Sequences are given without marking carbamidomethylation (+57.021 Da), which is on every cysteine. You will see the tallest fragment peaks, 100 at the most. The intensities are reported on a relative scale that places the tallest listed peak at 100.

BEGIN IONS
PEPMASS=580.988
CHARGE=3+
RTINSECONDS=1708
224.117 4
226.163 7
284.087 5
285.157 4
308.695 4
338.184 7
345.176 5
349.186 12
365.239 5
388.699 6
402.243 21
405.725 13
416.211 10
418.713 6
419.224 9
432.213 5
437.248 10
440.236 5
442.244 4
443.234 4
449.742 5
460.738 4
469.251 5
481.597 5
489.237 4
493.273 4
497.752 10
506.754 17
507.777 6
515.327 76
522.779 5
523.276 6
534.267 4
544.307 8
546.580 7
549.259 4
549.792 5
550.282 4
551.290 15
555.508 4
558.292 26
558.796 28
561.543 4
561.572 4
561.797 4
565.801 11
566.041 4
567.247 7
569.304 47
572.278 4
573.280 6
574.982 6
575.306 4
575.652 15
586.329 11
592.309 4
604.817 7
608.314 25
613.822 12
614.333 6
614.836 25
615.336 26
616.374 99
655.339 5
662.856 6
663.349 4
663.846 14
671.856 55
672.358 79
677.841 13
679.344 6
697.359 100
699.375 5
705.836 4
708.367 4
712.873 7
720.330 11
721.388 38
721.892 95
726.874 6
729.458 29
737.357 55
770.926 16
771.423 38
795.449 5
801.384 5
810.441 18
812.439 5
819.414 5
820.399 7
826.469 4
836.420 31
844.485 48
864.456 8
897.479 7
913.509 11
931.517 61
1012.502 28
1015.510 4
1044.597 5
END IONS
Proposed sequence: KPNTQQLSDLTIQVR [almost certain]
Molecular formula: C74H129N23O25; Calculated mass: 1739.9530 Da; Intensity explained: 43%; Bonds covered: 8 of 14
Fragment assignments:
mz,ion
402.243,y(3)
515.327,y(4)
616.374,y(5)
308.695,y(5)++
729.458,y(6)
844.485,y(7)
931.517,y(8)
1044.597,y(9)
569.304,b(5)
285.157,b(5)++
697.359,b(6)
349.186,b(6)++
810.441,b(7)
405.725,b(7)++
897.479,b(8)
1012.502,b(9)
506.754,b(9)++
613.822,b(11)++
826.469,y(7)-H2O
913.509,y(8)-H2O
551.290,b(5)-H2O
679.344,b(6)-H2O
440.236,b(8)-H2O++
497.752,b(9)-H2O++
604.817,b(11)-H2O++
574.982,parent-H2O+++
575.306,parent-NH3+++

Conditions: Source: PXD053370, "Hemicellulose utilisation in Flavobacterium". Material from Flavobacterium sp. F52 was analysed. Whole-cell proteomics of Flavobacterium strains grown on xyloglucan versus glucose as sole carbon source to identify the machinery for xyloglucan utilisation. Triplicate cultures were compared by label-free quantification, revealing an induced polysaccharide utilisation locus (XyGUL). The sample: material: whole cells; medium: minimal A medium with glucose. Digestion was done with trypsin. Acquisition instrument: Orbitrap Fusion.